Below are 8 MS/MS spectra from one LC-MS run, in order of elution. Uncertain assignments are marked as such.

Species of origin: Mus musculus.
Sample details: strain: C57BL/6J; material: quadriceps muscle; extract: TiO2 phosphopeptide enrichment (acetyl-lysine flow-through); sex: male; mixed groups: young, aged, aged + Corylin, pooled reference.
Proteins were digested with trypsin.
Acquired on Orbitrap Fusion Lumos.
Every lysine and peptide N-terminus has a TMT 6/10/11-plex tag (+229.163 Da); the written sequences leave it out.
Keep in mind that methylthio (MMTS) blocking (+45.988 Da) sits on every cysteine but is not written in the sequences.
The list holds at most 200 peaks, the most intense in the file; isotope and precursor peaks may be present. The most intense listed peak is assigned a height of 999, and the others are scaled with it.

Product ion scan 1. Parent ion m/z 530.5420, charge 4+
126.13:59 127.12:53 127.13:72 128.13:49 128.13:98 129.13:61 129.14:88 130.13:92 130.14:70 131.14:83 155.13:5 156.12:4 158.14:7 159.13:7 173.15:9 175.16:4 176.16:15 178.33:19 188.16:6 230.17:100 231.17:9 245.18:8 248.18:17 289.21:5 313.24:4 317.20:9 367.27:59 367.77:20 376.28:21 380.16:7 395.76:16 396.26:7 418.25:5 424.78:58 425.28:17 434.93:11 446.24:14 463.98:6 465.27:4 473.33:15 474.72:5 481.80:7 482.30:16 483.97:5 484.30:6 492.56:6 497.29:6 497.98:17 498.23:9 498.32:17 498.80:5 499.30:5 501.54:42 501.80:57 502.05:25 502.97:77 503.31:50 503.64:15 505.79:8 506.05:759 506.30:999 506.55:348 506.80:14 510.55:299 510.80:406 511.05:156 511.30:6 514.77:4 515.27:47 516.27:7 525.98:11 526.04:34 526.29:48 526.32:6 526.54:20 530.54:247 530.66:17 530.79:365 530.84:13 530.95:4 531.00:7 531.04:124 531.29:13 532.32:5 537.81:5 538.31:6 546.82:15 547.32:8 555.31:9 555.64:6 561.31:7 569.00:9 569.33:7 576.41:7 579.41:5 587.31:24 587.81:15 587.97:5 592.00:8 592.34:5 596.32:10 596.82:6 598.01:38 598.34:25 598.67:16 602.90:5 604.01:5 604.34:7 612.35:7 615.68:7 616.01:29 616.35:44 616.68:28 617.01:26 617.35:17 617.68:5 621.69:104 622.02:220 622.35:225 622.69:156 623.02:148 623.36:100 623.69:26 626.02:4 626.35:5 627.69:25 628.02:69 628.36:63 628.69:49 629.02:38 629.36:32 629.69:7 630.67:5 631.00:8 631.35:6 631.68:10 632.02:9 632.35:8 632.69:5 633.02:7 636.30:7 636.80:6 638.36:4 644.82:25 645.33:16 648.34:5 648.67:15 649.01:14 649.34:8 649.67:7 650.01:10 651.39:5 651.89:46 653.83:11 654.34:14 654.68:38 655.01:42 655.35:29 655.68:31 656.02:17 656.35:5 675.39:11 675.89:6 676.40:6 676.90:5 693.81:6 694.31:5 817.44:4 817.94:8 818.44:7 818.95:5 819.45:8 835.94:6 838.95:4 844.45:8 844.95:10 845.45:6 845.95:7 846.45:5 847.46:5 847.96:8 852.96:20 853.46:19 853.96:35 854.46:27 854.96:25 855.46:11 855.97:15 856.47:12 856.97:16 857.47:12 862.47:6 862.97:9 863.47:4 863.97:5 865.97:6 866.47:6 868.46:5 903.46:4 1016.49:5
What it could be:
#1 SES(+79.97)GKEDDKK, probability 90%
#2 S(+79.97)ESGKEDDKK, probability 5%
The peaks do not settle the modification site.
Chemical formula: C76[13C]16H156N17[15N]4O32P | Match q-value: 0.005 | Protein: Translocation protein SEC62 (Sec62, Q8BU14) | Protein's organism: Mus musculus
Ions assigned (best match): 126.13 (reporter ion) | 127.12 (reporter ion) | 127.13 (reporter ion) | 128.13 (reporter ion) | 128.13 (reporter ion) | 129.13 (reporter ion) | 129.14 (reporter ion) | 130.13 (reporter ion) | 130.14 (reporter ion) | 131.14 (reporter ion) | 230.17 (intact tag) | 231.17 (intact tag iso1) | 245.18 (y2+++) | 289.21 (a1) | 317.20 (b1) | 367.27 (y2++) | 367.77 (y2++ iso1) | 376.28 (y1) | 418.25 (a2) | 424.78 (y3++) | 425.28 (y3++ iso1) | 446.24 (b2) | 465.27 (b5-H3PO4++) | 482.30 (y4++) | 483.97 (y6+++) | 484.30 (y6+++ iso1) | 502.97 (y7+++) | 503.31 (y7+++ iso1) | 503.64 (y7+++ iso2) | 506.05 (p-H3PO4++++) | 506.30 (p-H3PO4++++ iso1) | 506.55 (p-H3PO4++++ iso2) | 506.80 (p-H3PO4++++ iso3) | 515.27 (b3-H3PO4) | 516.27 (b3-H3PO4 iso1) | 526.04 (p-H2O++++) | 526.29 (p-NH3++++) | 526.54 (p-NH3++++ iso1) | 530.54 (p++++) | 530.79 (p++++ iso1) | 537.81 (y5-H2O++) | 538.31 (y5-H2O++ iso1) | 546.82 (y5++) | 547.32 (y5++ iso1) | 587.31 (b7-H3PO4++) | 587.81 (b7-H3PO4++ iso1) | 636.30 (b7++) | 636.80 (b7++ iso1) | 644.82 (b8-H3PO4++) | 645.33 (b8-H3PO4++ iso1) | 693.81 (b8++) | 694.31 (b8++ iso1)

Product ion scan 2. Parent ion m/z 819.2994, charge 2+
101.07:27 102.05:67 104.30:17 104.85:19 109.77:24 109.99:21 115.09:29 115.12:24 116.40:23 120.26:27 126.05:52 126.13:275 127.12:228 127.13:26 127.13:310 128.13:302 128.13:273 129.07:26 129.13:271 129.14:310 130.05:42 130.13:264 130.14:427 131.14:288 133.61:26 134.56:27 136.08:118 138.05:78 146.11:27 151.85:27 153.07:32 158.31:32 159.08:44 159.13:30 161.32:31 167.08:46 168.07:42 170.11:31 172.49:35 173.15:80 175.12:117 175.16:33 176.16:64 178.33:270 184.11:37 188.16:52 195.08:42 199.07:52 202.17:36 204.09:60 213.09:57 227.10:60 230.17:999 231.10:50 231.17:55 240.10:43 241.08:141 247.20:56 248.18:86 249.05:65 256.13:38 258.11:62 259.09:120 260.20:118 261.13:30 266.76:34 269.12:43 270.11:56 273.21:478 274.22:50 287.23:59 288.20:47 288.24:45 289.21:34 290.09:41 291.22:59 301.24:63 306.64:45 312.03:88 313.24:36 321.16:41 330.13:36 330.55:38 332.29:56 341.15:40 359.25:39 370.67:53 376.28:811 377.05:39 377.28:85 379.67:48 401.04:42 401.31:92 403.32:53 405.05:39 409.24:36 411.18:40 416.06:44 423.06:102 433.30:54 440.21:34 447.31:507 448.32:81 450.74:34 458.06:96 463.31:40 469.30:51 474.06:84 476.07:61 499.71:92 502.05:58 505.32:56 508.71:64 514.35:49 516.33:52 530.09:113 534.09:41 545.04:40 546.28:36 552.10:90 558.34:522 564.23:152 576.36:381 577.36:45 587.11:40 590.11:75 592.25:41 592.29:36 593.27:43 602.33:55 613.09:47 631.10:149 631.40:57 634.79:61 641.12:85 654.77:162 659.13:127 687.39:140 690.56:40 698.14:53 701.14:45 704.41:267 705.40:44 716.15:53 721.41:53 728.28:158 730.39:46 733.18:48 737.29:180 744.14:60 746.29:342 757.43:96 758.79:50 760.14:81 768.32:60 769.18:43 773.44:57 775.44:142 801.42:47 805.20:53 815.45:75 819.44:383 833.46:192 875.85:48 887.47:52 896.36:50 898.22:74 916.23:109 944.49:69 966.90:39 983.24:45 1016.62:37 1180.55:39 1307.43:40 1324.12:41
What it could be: unidentified

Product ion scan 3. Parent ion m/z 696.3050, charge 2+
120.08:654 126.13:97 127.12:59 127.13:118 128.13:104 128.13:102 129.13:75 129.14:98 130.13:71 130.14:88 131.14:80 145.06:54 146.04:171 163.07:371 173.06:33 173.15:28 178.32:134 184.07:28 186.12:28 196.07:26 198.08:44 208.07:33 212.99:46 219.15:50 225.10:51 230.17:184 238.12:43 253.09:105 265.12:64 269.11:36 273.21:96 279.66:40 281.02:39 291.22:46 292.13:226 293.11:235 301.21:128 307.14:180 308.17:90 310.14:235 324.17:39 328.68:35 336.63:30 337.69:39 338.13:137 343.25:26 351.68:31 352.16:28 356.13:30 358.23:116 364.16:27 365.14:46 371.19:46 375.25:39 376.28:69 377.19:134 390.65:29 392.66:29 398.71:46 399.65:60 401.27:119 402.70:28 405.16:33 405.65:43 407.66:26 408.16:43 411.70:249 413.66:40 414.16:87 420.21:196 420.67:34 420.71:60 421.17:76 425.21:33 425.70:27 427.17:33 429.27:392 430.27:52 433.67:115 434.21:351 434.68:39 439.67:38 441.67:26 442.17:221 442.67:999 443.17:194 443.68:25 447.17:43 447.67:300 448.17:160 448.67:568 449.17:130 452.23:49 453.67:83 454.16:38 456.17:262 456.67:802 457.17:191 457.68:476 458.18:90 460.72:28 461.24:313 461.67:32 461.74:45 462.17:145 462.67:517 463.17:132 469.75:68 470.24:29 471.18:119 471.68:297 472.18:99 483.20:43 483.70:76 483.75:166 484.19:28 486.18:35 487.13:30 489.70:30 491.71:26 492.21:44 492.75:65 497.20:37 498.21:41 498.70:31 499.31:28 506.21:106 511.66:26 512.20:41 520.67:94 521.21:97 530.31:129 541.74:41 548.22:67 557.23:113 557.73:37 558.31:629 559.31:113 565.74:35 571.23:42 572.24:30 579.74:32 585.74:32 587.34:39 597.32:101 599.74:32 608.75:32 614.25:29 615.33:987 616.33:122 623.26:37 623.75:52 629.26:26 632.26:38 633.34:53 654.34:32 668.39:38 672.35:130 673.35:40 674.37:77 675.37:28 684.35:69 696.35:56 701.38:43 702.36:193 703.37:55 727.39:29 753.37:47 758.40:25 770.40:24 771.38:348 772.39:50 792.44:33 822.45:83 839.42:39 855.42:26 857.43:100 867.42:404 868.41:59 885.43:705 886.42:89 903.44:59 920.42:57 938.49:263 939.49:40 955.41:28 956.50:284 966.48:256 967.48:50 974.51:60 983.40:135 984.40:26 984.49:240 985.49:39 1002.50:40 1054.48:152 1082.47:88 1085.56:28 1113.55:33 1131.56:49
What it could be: unknown

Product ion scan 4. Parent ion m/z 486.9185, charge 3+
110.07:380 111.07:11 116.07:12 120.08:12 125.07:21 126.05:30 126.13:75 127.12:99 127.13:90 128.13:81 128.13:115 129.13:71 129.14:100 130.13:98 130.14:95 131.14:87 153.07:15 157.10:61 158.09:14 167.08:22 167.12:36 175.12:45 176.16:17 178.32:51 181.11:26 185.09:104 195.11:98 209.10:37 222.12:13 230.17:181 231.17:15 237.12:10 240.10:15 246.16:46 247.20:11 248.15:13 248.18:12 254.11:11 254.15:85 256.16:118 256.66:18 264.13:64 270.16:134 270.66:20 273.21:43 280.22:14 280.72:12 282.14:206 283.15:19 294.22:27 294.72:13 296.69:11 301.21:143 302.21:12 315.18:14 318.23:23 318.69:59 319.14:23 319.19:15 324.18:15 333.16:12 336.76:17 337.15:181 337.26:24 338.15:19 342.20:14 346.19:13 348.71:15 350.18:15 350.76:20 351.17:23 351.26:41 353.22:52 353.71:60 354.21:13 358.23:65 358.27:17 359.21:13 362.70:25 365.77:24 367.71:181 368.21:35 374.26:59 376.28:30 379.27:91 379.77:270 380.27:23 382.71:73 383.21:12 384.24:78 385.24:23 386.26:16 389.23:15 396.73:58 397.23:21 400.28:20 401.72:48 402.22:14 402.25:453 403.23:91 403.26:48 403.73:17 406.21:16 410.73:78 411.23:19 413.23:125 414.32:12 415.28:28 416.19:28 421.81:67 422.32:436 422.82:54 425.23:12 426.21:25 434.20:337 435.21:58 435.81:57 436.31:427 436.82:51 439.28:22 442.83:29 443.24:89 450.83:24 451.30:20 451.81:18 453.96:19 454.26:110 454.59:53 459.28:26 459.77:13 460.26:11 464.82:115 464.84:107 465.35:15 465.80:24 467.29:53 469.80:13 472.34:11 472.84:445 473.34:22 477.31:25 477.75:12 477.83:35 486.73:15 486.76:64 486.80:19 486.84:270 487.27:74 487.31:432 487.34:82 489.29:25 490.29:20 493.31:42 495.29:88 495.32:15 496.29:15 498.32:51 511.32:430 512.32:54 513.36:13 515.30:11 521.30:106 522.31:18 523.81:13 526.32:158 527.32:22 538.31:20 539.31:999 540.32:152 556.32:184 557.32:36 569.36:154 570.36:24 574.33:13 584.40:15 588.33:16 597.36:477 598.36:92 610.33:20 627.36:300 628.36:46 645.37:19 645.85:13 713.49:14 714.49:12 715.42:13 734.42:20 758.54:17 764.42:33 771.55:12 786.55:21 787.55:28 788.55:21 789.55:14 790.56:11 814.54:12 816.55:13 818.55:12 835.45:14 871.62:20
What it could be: unknown

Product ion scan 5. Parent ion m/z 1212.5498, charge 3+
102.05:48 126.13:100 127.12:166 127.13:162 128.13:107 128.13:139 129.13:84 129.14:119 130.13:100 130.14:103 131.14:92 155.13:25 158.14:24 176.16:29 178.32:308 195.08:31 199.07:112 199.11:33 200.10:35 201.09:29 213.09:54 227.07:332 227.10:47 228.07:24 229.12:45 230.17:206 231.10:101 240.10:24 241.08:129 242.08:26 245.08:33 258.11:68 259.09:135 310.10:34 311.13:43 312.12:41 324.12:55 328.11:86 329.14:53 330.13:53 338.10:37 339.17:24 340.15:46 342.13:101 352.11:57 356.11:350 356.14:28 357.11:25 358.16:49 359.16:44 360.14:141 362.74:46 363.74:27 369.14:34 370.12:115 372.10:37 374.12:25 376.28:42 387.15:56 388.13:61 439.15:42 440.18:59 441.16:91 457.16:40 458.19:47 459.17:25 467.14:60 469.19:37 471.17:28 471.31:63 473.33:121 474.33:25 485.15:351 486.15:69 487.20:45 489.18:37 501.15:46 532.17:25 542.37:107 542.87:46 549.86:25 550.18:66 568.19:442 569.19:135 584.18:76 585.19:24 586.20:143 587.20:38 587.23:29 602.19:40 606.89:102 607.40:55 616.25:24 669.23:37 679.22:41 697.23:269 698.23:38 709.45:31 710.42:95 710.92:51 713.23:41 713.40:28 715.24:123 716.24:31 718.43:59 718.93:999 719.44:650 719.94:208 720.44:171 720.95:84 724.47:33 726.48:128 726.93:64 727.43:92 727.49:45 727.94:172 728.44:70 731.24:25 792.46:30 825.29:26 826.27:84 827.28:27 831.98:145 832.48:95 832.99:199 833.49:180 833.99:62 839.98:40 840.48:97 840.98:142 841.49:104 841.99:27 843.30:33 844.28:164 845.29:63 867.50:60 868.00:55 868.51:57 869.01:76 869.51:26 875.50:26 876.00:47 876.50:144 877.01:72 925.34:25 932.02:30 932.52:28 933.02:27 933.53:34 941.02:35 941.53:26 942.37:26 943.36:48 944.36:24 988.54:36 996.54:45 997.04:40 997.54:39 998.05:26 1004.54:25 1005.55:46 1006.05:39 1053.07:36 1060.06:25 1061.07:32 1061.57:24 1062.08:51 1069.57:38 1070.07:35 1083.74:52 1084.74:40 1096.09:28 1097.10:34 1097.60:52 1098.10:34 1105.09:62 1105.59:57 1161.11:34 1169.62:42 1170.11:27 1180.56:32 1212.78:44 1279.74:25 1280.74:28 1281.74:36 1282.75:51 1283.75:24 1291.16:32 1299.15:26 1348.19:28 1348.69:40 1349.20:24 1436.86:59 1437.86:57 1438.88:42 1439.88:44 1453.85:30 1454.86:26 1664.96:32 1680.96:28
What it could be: no reliable match

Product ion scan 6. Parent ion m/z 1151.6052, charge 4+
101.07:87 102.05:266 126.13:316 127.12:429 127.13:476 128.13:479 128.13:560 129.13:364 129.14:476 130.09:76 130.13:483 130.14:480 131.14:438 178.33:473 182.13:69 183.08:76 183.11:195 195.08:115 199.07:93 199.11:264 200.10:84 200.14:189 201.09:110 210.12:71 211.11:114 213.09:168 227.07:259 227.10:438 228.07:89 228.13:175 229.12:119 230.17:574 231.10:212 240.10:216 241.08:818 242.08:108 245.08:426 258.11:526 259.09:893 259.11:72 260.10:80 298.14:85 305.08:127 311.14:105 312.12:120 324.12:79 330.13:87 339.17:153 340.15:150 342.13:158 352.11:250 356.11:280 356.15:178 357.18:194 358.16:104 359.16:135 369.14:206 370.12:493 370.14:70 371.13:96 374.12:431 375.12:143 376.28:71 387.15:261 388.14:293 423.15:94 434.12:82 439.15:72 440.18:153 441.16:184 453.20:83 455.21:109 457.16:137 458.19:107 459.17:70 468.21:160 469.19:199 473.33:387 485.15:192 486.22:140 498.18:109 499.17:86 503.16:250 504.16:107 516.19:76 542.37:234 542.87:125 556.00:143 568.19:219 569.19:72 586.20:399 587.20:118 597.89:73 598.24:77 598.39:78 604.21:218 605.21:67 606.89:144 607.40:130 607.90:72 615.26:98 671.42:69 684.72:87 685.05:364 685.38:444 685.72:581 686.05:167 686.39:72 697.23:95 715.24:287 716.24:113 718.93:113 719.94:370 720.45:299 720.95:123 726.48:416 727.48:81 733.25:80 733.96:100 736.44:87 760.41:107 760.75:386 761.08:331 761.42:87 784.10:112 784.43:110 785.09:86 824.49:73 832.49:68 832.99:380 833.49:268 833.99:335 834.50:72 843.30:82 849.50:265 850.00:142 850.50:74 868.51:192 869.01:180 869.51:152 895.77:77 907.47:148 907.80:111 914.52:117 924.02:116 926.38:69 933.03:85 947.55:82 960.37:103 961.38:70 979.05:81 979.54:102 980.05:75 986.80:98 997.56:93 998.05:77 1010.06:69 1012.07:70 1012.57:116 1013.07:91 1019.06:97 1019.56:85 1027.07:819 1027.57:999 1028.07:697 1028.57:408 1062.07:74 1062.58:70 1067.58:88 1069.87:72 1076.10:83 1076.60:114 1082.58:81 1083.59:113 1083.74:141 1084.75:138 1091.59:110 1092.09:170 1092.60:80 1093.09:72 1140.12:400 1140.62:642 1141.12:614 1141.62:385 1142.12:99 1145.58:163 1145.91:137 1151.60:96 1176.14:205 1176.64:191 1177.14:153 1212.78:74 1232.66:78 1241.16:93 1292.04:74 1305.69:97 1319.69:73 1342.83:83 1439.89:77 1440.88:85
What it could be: none found

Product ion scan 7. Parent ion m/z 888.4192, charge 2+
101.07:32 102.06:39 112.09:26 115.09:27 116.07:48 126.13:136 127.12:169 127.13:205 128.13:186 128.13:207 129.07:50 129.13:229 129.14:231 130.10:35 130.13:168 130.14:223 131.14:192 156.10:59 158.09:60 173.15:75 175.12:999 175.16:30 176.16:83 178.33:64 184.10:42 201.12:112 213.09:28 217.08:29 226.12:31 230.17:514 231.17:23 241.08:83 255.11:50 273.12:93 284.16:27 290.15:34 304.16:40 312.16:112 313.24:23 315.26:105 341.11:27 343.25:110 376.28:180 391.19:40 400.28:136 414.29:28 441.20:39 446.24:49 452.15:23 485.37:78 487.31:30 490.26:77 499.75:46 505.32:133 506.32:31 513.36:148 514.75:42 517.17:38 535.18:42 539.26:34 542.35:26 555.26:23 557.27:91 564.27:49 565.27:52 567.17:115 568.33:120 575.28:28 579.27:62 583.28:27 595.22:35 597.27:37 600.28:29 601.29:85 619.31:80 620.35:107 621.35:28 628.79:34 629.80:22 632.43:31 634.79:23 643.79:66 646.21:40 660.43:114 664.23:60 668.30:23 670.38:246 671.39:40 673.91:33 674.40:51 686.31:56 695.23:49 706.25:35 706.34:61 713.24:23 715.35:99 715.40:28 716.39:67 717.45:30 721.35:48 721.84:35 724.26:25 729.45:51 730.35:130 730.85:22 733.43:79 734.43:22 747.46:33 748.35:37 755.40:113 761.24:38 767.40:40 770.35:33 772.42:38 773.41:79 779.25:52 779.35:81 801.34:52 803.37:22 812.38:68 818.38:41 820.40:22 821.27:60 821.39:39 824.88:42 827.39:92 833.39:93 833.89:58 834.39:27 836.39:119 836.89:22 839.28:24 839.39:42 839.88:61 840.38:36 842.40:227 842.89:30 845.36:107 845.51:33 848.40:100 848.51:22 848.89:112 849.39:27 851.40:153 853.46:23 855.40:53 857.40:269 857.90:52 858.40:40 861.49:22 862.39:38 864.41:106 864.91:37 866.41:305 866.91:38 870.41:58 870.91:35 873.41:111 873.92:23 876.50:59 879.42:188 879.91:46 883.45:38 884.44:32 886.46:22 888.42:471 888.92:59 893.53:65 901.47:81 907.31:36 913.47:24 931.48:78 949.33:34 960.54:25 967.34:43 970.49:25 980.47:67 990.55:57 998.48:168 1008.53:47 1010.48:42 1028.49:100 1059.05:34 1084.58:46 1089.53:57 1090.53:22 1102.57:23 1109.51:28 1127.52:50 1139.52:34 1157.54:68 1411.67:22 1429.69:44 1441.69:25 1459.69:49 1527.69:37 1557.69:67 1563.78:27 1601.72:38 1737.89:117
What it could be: none found

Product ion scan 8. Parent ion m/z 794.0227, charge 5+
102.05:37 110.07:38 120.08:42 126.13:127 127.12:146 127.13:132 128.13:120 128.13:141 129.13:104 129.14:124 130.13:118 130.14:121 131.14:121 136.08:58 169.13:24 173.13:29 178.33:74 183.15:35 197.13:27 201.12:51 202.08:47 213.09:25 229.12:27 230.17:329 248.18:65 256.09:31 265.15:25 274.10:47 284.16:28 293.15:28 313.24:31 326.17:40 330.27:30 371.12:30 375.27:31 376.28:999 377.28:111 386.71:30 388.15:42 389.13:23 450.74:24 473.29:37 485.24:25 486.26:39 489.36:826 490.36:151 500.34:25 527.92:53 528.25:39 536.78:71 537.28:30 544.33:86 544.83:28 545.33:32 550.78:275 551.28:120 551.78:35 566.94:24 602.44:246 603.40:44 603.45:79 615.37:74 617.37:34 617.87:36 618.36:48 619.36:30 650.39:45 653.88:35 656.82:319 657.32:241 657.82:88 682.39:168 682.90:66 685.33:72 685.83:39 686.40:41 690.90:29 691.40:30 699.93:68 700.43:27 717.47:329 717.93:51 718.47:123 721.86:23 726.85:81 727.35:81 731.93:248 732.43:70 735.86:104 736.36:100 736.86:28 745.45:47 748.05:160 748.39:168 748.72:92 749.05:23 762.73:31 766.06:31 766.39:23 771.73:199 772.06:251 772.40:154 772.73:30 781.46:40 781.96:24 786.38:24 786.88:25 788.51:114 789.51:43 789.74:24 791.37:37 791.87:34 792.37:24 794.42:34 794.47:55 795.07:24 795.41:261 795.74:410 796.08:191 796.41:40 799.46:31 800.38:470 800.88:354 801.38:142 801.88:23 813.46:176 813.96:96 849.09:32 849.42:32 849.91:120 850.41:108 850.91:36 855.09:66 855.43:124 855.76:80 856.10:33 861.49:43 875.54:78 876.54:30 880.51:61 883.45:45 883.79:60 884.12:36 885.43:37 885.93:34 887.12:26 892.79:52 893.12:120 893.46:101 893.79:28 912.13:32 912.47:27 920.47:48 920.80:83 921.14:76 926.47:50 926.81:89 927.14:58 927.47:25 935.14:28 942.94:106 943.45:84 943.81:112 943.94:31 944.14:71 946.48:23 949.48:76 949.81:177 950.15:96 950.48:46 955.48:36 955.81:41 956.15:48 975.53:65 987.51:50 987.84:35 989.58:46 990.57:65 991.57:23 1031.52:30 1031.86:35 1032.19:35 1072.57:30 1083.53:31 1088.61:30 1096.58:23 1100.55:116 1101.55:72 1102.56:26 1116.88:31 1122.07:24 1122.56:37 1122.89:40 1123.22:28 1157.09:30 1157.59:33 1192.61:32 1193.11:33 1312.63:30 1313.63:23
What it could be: unknown